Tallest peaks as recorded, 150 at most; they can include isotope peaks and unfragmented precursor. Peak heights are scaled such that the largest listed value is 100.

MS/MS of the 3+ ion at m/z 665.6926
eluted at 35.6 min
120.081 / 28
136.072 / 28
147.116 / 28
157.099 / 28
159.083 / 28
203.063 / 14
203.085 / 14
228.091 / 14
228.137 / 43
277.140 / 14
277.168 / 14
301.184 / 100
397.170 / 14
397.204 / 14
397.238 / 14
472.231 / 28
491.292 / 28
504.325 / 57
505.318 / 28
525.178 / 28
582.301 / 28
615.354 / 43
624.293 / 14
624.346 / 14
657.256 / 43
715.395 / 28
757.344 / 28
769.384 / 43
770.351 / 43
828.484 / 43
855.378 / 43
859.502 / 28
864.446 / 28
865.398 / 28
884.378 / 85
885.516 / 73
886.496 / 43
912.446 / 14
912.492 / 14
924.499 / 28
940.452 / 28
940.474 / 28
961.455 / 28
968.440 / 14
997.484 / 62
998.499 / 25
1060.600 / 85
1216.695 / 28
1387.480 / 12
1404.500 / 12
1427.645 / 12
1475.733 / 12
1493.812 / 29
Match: INPEDTVDILGLTELAPGK, probability 90%
Elemental formula: C88H147N21O31
Matched intensity: 27%
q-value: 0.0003
Labelled peaks: 147.116 (y1) | 301.184 (y3) | 715.395 (y7) | 828.484 (y8) | 885.516 (y9) | 228.137 (b2) | 769.384 (b7) | 997.484 (b9) | 491.292 (y10-NH3++)

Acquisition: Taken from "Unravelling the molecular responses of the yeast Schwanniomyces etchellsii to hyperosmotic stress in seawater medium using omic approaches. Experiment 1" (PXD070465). Experimental condition: organism: Schwanniomyces etchellsii; strain: CECT 11406; material: yeast cells. The sample was digested using trypsin. Tandem mass spectra were obtained on TripleTOF 6600+.